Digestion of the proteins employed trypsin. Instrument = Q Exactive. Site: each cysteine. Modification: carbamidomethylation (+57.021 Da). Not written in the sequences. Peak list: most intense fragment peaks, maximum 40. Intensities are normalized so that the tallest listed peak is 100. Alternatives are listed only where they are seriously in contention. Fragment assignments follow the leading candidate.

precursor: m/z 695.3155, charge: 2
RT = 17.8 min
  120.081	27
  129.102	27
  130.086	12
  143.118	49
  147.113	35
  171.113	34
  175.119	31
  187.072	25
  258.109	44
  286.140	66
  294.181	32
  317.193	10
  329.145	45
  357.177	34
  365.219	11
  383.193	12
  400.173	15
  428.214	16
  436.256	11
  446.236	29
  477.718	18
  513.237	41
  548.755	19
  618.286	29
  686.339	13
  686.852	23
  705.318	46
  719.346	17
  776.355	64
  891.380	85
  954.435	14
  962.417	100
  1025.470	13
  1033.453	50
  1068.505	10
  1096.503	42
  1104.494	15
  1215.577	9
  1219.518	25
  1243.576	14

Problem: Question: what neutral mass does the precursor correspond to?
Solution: 1388.616 Da, i.e. (m/z − 1.00728) × 2.

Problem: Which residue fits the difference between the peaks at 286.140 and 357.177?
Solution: Difference 71.037, in line with alanine (A) (residue mass 71.037).

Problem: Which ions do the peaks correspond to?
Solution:
a2 143.118
b2 171.113
y1 175.119
DA internal 187.072
DAA internal 258.109
b3 286.140
y3 317.193
DAAA internal 329.145
b4 357.177
b5 428.214
y4 446.236
y6 618.286
y7 705.318
y8 776.355
y9 891.380
y10 962.417
y11 1033.453
y12 1104.494
y13 1219.518

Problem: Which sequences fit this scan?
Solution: AVDAAADASGDEAAR, 99%
Probably mixed in: SHSREEVEAAFK/2 at m/z 695.34, with y1 147.113, y2 294.181, y3 365.219, y4 436.256, b8 954.435, b9 1025.470, b10 1096.503, b11 1243.576